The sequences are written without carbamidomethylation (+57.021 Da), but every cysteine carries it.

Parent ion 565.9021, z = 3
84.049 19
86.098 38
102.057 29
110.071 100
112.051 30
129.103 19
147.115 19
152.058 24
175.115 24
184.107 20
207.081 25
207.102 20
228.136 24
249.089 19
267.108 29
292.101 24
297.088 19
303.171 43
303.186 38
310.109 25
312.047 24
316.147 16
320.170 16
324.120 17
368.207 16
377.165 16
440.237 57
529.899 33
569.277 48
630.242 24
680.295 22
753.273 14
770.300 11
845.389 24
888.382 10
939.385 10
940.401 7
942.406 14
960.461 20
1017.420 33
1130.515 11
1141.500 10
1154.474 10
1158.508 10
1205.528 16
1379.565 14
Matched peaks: {"175.12": "y(1)+", "440.24": "y(4)+", "569.28": "y(5)+", "845.39": "y(7)+", "1017.42": "y(9)+", "1154.47": "y(10)+", "228.14": "b(2)+", "942.41": "y(8)-H2O+", "377.17": "b(7)-H3PO4++", "1158.51": "b(10)-H3PO4+", "86.10": "Imm-L/I", "110.07": "Imm-H"}
Proposed peptide: LNFS[+79.9663]HGDFEEHGAR
Confidence: 0.99
Theoretical neutral mass: 1694.6838 Da; Backbone bonds with an ion: 7 of 13; Protein match: Pyruvate kinase (pyk, P80885); Protein positions: 33-46; Observed mass: 1694.684 Da; Order not fixed by the main ion series: L1-N2, F3-S4, G6-D7, F8-E9, H11-A13

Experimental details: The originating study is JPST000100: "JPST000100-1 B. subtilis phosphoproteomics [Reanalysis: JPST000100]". organism=Bacillus subtilis. The sample: extract: phosphopeptide enrichment. Enzyme: trypsin. Acquisition instrument: TripleTOF 5600.